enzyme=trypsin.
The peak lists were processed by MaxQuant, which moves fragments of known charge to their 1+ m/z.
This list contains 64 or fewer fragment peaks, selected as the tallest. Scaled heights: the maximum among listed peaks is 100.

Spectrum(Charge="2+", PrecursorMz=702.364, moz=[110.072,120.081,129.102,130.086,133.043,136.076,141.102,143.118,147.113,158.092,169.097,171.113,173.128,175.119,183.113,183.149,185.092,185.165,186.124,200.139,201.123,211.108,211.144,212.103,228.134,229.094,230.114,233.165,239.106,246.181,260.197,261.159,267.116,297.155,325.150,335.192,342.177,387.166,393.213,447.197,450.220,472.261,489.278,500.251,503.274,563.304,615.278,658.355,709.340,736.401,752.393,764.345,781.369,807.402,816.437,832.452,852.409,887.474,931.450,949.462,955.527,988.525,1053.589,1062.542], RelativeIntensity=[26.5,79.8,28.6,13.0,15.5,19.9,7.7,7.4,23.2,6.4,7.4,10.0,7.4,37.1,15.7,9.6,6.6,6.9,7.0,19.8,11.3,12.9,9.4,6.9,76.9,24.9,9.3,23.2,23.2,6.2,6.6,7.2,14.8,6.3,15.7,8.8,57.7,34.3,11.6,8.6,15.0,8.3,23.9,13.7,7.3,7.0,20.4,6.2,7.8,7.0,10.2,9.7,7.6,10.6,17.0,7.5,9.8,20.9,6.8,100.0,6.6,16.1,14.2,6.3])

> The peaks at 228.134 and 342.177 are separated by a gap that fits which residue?
The spacing of 114.043 matches asparagine (N), whose residue mass is 114.043.

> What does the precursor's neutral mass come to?
1402.713 Da, from (m/z − 1.00728) × 2.

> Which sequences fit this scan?
* INNLPAW(+31.99)IDSTK 0.90

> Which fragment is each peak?
129.102: y1-H2O, 130.086: y1-NH3, 147.113: y1, 200.139: a2, 211.108: b2-NH3, 228.134: b2, 325.150: b3-NH3, 335.192: y3, 342.177: b3, 387.166: internal PAW(+31.99), 450.220: y4, 500.251: internal LPAW(+31.99), 563.304: y5, 615.278: internal PAW(+31.99)ID, 764.345: y6-NH3, 781.369: y6, 852.409: y7, 931.450: y8-H2O, 949.462: y8, 1062.542: y9

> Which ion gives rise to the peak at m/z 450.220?
Identity of m/z 450.220: y4 - the last 4 residues (DSTK), charge 1+.

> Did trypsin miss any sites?
No, none.